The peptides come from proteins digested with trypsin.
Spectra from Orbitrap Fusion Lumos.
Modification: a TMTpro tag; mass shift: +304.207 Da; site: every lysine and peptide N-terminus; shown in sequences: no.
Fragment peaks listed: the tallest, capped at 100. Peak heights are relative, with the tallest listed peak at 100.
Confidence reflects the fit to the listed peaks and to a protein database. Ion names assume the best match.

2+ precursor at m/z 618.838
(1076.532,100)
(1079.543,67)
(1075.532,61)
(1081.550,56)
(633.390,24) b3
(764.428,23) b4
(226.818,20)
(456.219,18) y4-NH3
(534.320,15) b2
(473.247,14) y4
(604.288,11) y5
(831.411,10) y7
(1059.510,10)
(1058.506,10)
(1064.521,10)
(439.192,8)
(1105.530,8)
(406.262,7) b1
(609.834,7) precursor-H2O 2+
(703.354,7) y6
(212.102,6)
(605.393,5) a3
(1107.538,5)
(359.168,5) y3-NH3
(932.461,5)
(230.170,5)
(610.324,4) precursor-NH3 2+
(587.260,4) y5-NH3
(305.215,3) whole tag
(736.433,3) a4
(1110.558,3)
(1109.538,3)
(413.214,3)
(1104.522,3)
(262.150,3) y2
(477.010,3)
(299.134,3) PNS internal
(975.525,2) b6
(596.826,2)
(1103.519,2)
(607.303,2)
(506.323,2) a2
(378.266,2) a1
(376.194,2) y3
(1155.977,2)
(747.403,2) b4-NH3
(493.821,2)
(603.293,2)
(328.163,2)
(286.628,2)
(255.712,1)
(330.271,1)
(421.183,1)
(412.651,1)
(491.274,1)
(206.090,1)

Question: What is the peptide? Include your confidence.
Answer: TQVMPNSR 99%

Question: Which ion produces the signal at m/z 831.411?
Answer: At m/z 831.411: y7, corresponding to the last 7 residues (QVMPNSR), charge 1+.

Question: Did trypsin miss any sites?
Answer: The peptide contains none.

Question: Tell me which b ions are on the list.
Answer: b1, b2, b3, b4 and b6.